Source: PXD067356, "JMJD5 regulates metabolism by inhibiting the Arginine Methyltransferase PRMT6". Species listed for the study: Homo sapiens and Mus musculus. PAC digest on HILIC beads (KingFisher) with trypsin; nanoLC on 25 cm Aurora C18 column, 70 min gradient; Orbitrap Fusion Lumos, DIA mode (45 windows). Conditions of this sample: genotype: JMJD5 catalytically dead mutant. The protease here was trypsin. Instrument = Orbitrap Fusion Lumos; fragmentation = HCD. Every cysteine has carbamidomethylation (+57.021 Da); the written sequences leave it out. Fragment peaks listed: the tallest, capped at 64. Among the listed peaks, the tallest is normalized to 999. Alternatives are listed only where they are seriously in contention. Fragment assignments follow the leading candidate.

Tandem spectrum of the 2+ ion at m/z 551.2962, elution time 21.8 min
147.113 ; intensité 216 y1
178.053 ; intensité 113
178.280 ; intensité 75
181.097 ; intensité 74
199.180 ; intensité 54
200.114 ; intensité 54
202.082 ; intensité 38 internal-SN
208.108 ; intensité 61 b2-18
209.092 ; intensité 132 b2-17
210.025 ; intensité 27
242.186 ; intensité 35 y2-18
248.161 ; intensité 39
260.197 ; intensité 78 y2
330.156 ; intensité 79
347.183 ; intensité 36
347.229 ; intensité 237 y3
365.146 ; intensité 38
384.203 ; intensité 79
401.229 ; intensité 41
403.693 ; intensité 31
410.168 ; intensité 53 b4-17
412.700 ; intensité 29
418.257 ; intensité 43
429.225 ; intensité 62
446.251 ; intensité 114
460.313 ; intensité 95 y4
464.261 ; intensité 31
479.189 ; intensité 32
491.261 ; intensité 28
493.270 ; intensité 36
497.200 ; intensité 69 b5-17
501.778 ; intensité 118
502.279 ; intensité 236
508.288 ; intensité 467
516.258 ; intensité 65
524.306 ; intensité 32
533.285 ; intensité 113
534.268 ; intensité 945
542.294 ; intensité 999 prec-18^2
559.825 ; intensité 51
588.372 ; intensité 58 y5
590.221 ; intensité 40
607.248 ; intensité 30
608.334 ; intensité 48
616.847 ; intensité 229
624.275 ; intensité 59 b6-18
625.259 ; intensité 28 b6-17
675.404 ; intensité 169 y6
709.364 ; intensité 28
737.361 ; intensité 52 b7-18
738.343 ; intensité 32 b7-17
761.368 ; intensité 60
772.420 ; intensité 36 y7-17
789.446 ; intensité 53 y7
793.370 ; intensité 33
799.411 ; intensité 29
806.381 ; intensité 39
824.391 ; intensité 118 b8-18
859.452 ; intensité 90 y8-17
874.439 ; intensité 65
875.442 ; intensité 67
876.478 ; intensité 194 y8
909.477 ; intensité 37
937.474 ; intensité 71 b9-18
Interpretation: QPSNSQISIK
Estimated probability: 99%
Modifications: none
Mass error: -4.3 ppm
Matched intensity: 44%
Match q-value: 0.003
Source protein: Meiosis-specific coiled-coil domain-containing protein MEIOC (MEIOC, A2RUB1)
Location: 109-118
Protein's organism: Homo sapiens
Observed mass: 1100.578 Da
Order not fixed by the main ion series: Q1-P2